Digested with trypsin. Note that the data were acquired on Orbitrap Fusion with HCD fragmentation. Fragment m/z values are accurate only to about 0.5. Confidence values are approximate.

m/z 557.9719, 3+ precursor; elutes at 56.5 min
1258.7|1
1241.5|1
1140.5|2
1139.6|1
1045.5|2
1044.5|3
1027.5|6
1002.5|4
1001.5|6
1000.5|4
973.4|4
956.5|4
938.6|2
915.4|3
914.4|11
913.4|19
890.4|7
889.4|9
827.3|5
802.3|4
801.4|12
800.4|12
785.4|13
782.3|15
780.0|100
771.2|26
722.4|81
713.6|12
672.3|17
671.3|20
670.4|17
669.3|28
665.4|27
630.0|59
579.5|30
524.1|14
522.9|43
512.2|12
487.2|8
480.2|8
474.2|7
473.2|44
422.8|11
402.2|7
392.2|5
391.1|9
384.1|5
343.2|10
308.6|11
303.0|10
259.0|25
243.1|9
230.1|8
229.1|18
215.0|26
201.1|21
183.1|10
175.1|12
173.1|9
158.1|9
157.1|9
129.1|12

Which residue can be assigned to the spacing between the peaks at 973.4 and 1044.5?
Observed 71.1, residue mass 71.0, matched to alanine (A).

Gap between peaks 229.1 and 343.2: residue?
A gap of 114.1 fits asparagine (N), residue mass 114.0.

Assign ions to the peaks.
175.1 -> y1+ | 422.8 -> y7++ | 973.4 -> y8+ | 1044.5 -> y9+ | 522.9 -> y9++ | 579.5 -> y10++ | 1258.7 -> y11+ | 630.0 -> y11++ | 665.4 -> y12++ | 722.4 -> y13++ | 780.0 -> y14++ | 229.1 -> b2+ | 343.2 -> b3+ | 157.1 -> y1-H2O+ | 158.1 -> y1-NH3+ | 956.5 -> y8-NH3+ | 1027.5 -> y9-NH3+ | 201.1 -> a2+ | 487.2 -> y8++ or a5+ | 713.6 -> y13-H2O++ or y6-H2O+ | 1045.5 -> y9+ isotope

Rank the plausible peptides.
IDNATLAELDALRTR
Est. probability: 99%

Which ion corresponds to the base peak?
m/z 780.0, ion y14++, the last 14 residues (DNATLAELDALRTR), charge 2+.

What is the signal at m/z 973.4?
The ion y8+ accounts for m/z 973.4: the last 8 residues (ELDALRTR), charge 1+.

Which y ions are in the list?
y1, y7, y8, y9, y10, y11, y12, y13 and y14.

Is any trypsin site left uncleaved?
1, on the C-terminal side of R13.